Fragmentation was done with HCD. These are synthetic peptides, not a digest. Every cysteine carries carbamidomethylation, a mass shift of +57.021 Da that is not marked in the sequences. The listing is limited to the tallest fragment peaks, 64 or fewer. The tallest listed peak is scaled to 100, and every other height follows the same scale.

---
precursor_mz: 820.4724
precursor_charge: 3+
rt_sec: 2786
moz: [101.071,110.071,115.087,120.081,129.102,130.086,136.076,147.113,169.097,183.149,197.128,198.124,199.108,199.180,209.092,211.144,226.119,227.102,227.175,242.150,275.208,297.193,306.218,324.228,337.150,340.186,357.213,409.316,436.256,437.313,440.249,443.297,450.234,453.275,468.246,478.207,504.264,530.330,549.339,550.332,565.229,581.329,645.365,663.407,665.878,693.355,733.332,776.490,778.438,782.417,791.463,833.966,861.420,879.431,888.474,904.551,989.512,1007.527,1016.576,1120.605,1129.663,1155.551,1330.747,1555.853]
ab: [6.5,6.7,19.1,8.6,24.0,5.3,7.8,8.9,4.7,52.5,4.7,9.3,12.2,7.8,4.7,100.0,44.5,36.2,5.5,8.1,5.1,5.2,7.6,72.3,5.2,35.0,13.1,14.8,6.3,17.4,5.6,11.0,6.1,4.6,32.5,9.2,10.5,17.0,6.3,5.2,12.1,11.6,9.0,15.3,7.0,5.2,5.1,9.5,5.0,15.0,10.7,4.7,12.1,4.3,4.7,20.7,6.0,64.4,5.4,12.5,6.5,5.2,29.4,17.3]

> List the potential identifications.
LPLLPELQPQPLLPQHDSPAKK (99%)

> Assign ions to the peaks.
147.113 -> y1; 275.208 -> y2; 443.297 -> y4; 530.330 -> y5; 782.417 -> y7; 1007.527 -> y9; 504.264 -> y9(2+); 1120.605 -> y10; 1330.747 -> y12; 665.878 -> y12(2+); 1555.853 -> y14; 778.438 -> y14(2+); 211.144 -> b2; 324.228 -> b3; 437.313 -> b4; 663.407 -> b6; 776.490 -> b7; 904.551 -> b8; 1129.663 -> b10; 129.102 -> y1-H2O; 130.086 -> y1-NH3; 989.512 -> y9-H2O; 306.218 -> b3-H2O; 183.149 -> a2; 409.316 -> a4; 169.097 -> int PA; 198.124 -> int QP-CO; 199.108 -> int PE-CO; 199.180 -> int LL-CO; 209.092 -> int PE-H2O; 226.119 -> int QP; 227.102 -> int PE; 227.175 -> int LL; 242.150 -> int LQ; 297.193 -> int PAK; 340.186 -> int LPE; 436.256 -> int PQPL; 468.246 -> int PELQ; 478.207 -> int PQHD; 549.339 -> int PQPLL; 693.355 -> int PELQPQ; 101.071 -> imm(Q); 110.071 -> imm(H)

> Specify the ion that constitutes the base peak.
It is b2 at m/z 211.144: the first 2 residues (LP), charge 1+.